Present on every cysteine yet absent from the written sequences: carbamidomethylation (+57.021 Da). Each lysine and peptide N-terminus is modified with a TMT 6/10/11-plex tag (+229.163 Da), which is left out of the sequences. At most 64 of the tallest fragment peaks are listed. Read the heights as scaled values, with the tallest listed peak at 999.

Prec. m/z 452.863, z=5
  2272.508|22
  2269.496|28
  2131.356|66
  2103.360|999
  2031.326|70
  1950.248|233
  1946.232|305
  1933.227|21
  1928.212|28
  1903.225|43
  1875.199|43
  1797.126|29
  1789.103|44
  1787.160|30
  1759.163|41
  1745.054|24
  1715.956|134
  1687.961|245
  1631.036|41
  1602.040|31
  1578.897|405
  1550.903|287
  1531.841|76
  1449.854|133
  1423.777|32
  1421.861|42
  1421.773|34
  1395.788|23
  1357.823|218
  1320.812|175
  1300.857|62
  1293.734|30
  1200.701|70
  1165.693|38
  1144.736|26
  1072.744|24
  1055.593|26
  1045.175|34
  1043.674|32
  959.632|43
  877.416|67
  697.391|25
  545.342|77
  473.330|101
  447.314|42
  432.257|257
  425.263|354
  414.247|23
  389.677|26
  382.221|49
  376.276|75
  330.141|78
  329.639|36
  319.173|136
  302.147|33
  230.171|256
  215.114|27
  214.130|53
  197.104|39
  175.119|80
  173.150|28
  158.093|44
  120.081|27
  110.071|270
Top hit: SSSKKDEEHILSGR
Conf.: 99%
Formula: C88[13C]12H169N24[15N]3O31
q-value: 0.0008
Protein: GPALPP motifs-containing protein 1 (GPALPP1, Q8IXQ4)
Peak assignments: imm H 110.071; y1-NH3 158.093; y1 175.119; y2-H2O 214.130; y2-NH3 215.114; tag ion 230.171; y3-NH3 302.147; y3 319.173; y4-H2O 414.247; y4 432.257; y5 545.342; b6 1320.812; a7 1421.861; b7 1449.854; a8 1550.903; b8 1578.897; a9 1687.961; b9 1715.956

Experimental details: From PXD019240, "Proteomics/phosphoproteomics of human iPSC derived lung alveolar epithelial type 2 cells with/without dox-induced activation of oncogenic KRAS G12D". The sample is from Homo sapiens. Experimental condition: strain: iPSC line with NKX2-1 GFP and SFTPC tdTomato reporters; material: iPSC-derived alveolar epithelial type 2 cells; genotype: doxycycline-inducible KRAS G12D in AAVS1; extract: whole proteome; tmt mix: doxycycline vs vehicle. Enzyme used for proteolysis: trypsin. Note that the instrument was Q Exactive HF-X. Note that fragments of known charge are reported as if singly charged.